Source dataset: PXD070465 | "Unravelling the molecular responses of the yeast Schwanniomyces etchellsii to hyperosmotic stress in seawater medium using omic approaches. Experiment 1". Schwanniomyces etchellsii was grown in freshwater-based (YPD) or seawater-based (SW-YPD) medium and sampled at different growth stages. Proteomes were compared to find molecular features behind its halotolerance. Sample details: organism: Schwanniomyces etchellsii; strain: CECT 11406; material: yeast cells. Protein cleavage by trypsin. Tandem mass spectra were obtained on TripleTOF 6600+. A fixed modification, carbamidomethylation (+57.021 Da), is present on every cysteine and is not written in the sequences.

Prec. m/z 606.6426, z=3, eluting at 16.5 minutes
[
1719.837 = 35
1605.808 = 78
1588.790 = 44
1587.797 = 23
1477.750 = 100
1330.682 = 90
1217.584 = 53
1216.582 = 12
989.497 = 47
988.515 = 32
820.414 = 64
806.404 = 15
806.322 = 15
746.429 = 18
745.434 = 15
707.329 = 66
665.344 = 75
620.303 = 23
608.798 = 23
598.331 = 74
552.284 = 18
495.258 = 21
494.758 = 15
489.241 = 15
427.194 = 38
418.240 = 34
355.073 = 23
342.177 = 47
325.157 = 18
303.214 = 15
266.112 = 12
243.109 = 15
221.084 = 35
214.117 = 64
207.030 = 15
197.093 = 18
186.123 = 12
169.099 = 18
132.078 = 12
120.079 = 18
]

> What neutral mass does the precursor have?
It is 1816.906 Da, since (m/z − 1.00728) × 3 gives that value.

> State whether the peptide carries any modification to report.
Nope.

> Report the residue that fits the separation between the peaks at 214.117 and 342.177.
Gap of 128.060 observed, consistent with residue mass 128.059 for glutamine (Q).

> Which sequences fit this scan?
VNQFLNNPALSSDDRK
Certainty: 99%

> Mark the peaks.
y12^2 at 665.344 | y6 at 707.329 | y7 at 820.414 | b2 at 214.117 | b3 at 342.177 | y14-NH3+i at 1588.790 | y3 at 418.240 | y9 at 988.515 | y14-NH3 at 1587.797 | y11^2 at 608.798 | y5 at 620.303 | immonium F at 120.079 | b2-NH3 at 197.093 | b3-NH3 at 325.157 | b4 at 489.241 | int NQ at 243.109 | y2 at 303.214 | y9^2 at 494.758 | y11 at 1216.582 | a2 at 186.123

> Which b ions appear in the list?
b2, b3 and b4.

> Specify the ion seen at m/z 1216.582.
The identity of the m/z 1216.582 peak is y11: the last 11 residues (NNPALSSDDRK), charge 1+.

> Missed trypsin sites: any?
1, after R15.

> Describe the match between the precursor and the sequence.
Calc. m/z 606.6429, error -0.4 ppm.